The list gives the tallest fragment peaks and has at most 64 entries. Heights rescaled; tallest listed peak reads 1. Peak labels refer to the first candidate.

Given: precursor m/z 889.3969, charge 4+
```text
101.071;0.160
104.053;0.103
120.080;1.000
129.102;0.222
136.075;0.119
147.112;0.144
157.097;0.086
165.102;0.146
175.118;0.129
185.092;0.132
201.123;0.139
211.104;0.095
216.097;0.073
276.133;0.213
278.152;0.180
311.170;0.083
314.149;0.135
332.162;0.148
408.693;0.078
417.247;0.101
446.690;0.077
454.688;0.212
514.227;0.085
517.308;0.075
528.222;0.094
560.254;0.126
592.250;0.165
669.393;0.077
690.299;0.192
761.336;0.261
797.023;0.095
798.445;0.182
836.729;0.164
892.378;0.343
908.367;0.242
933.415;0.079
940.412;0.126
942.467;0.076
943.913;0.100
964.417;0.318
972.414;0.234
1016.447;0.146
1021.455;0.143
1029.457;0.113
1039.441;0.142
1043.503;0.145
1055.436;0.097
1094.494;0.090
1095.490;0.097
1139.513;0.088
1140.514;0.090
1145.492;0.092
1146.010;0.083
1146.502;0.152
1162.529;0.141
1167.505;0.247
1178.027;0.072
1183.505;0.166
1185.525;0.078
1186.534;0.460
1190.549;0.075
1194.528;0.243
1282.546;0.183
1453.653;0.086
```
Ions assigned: 120.080 imm(F), 1186.534 y21^2+, 964.417 y17^2+, 761.336 b6, 908.367 b7, 129.102 y1-H2O, 276.133 internal FQ, 454.688 b7^2+, 690.299 b5, 1282.546 y10, 278.152 y2, 1183.505 b9, 592.250 b9^2+, 101.071 imm(Q), 332.162 internal PSF, 1016.447 y8, 147.112 y1, 201.123 internal SI, 314.149 internal PSF-H2O, 185.092 internal PS, 136.075 imm(Y), 104.053 imm(M), 1055.436 b8, 528.222 b8^2+, 1145.492 y9, 1094.494 y19^2+, 157.097 internal PS-CO, 1185.525 precursor^3+, 216.097 internal SAG, 1178.027 y21-NH3^2+
Candidate peptides:
1. FRC[Carbamidomethyl]PEAM[Oxidation]FQPSFLGMESAGIHETC[Carbamidomethyl]YNSIMK (prob. 90%)
Matched intensity: 57%
Source protein: Actin, cytoplasmic-like (LOC116301916, A0A6P8IJM9)
Neutral mass: 3553.558 Da
Order not fixed by the main ion series: F1-E5, P10-S11, F12-L13, G14-I20, T23-I28

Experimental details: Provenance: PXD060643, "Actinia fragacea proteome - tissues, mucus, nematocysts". Sampled organism(s): Actinia fragacea. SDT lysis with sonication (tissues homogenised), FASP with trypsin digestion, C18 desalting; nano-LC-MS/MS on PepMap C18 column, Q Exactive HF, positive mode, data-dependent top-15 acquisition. Sample conditions: material: nematocysts; extract: SDT buffer protein extract, trypsin digest. Proteolytic enzyme: trypsin. Data acquired on Q Exactive HF.